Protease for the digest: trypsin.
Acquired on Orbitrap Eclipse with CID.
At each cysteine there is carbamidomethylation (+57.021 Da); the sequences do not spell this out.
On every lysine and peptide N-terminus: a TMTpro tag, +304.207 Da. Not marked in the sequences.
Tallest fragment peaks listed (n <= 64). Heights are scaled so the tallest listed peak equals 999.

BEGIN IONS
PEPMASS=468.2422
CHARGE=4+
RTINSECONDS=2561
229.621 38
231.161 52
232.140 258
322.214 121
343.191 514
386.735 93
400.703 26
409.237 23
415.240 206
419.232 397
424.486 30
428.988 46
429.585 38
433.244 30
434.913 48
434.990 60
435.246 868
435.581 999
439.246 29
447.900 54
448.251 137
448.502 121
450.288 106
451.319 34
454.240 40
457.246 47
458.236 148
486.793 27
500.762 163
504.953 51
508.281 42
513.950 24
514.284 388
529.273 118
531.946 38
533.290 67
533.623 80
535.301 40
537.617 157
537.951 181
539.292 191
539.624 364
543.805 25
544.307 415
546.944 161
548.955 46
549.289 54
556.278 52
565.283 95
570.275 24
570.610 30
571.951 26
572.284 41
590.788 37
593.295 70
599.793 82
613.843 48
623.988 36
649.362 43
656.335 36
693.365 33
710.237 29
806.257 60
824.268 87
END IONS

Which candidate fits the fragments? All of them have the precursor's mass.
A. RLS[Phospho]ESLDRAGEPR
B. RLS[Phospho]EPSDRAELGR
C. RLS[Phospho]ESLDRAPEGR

Answer: C

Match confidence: very high
Fragment annotation:
- 229.621: y(4)^2
- 231.161: b(1)^2
- 232.140: y(2)
- 322.214: b(3)-H3PO4^2
- 343.191: y(6)^2
- 386.735: b(4)-H3PO4^2
- 400.703: y(7)^2
- 447.900: b(8)^3
- 454.240: int(RAPE)
- 457.246: y(8)^2
- 458.236: y(4)
- 486.793: b(6)-H3PO4^2
- 500.762: y(9)^2
- 529.273: y(5)
- 544.307: b(7)-H3PO4^2
- 546.944: b(11)^3
- 556.278: y(10)-H2O^2
- 565.283: y(10)^2
- 593.295: b(7)^2
- 599.793: y(11)-H3PO4^2
- 623.988: precursor^3
- 656.335: y(12)-H3PO4^2